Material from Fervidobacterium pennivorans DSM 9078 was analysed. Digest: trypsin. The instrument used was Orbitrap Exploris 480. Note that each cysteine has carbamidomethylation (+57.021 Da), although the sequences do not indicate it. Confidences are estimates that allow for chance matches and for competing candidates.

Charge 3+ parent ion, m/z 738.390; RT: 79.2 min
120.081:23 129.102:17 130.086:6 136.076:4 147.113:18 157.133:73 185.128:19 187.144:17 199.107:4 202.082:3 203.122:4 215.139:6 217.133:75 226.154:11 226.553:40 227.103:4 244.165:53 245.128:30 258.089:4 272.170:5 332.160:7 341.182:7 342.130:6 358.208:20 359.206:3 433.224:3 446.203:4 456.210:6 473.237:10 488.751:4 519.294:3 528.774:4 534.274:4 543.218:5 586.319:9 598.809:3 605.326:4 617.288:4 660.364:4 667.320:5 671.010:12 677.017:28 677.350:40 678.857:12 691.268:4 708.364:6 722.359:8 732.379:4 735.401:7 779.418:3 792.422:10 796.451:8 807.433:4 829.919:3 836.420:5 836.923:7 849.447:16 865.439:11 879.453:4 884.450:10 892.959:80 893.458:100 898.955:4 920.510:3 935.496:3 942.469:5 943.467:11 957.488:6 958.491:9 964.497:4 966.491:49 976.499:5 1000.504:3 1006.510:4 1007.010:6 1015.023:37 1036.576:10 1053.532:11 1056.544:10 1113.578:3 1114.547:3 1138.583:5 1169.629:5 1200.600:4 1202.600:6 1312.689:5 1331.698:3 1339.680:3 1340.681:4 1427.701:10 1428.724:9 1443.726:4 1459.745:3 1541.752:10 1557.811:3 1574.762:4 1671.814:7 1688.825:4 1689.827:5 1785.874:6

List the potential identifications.
AIPFSNNLFRPCPIIDNPK - almost certain

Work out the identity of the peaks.
- 893.458: y15(2+) M+1
- 892.959: y15(2+)
- 217.133: internal PF-CO
- 157.133: a2
- 244.165: y2
- 966.491: y16(2+)
- 677.350: y17(3+) M+1
- 1015.023: y17(2+)
- 245.128: internal PF
- 677.017: y17(3+)
- 120.081: imm. F
- 358.208: y3
- 185.128: b2
- 147.113: y1
- 129.102: y1-H2O
- 849.447: y14(2+)
- 678.857: y11(2+)
- 226.154: y2-H2O
- 1053.532: y9
- 884.450: y15-NH3(2+)
- 473.237: y4
- 792.422: y13(2+)
- 586.319: y5
- 796.451: y7
- 332.160: internal PFS
- 735.401: y12(2+)
- 341.182: y3-NH3
- 456.210: y4-NH3
- 957.488: y16-H2O(2+)
- 130.086: y1-NH3
- 1007.010: y17-NH3(2+) M+1
- 976.499: b17-H2O(2+)
- 258.089: internal PC
- 1006.510: y17-NH3(2+)
- 1340.681: y11-NH3 M+1
- 605.326: y10(2+)
- 446.203: internal PFSN
- 732.379: precursor-H2O(3+)
- 1339.680: y11-NH3
- 202.082: internal SN